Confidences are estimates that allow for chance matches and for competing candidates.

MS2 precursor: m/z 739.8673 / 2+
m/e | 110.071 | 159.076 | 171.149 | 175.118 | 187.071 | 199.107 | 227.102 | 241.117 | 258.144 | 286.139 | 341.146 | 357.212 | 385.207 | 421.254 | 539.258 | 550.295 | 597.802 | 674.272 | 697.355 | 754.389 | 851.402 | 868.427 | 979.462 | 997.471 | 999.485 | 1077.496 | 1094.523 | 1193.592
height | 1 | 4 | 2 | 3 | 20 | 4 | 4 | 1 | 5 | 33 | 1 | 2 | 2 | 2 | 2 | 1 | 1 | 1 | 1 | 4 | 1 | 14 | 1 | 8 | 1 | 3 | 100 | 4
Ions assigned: y1 +R = 175.12 | y3 +VF = 421.25 | y4 +E = 550.30 | y6 +GF = 754.39 | y7 +N = 868.43 | y8 +E = 997.47 | y9 +P = 1094.52 | y10 +V = 1193.59 | b2 +GE = 187.07 | b3 +V = 286.14 | b4 +V = 385.21 | y7-NH3 = 851.40 | y8-H2O = 979.46 | y9-NH3 = 1077.50 | y9-NH3++ = 539.26 | a2 = 159.08 | a3 = 258.14 | a4 = 357.21 | int. PE-CO = 199.11 | int. PE = 227.10 | int. PEN = 341.15 | int. PENGFE = 674.27
Top hit: GEVVPENGFEVFR (0.99)
Chemical formula: C67H99N17O21 | Precursor mass error: -0.1 ppm | Matched intensity: 96% | Stretches of unproven order: G1-E2, G8-F9, V11-F12

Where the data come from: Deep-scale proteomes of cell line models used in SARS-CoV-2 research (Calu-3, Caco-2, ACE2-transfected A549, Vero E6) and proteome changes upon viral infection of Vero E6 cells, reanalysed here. Cell lysate digested and fractionated offline (about 48 fractions); fractions analysed by LC-MS/MS on an Orbitrap Fusion Lumos, processed with MaxQuant. Proteolysis: trypsin. Measured on Orbitrap Fusion Lumos.